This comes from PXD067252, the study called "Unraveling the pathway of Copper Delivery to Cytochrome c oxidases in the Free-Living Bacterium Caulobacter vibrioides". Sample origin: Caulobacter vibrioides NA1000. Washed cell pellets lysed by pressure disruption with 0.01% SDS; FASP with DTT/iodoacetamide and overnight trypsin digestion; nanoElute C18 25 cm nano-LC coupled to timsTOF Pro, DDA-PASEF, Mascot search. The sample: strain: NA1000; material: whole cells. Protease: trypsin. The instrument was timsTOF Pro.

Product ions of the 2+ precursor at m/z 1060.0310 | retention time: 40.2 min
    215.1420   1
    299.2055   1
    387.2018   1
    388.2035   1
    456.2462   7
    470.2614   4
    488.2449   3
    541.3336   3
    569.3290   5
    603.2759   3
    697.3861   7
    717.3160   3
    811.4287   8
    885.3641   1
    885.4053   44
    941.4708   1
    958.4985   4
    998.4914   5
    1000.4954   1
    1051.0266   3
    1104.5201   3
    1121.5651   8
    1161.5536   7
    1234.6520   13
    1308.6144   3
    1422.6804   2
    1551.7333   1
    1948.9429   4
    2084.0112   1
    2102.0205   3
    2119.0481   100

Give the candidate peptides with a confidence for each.
VAGVEIQNFYIPAGGDTPDR
Probability correct: 99%
Other candidates: nothing close

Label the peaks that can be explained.
y3 = 387.2018; b5 = 456.2462; internal VEIQ = 470.2614; y4 = 488.2449; a6 = 541.3336; b6 = 569.3290; y5 = 603.2759; b7 = 697.3861; y7 = 717.3160; b8 = 811.4287; y9 = 885.4053; b9-17 = 941.4708; b9 = 958.4985; y10 = 998.4914; parent-18^2 = 1051.0266; b10 = 1121.5651; y11 = 1161.5536; b11 = 1234.6520; y12 = 1308.6144; y13 = 1422.6804; y18 = 1948.9429; parent = 2119.0481

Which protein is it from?
Exodeoxyribonuclease III (CCNA_03821, A0A0H3CG43), residues 97 to 116.

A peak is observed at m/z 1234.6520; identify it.
Assignment for m/z 1234.6520: b11, i.e. the first 11 residues (VAGVEIQNFYI), charge 1+.

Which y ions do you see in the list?
y3, y4, y5, y7, y9, y10, y11, y12, y13 and y18.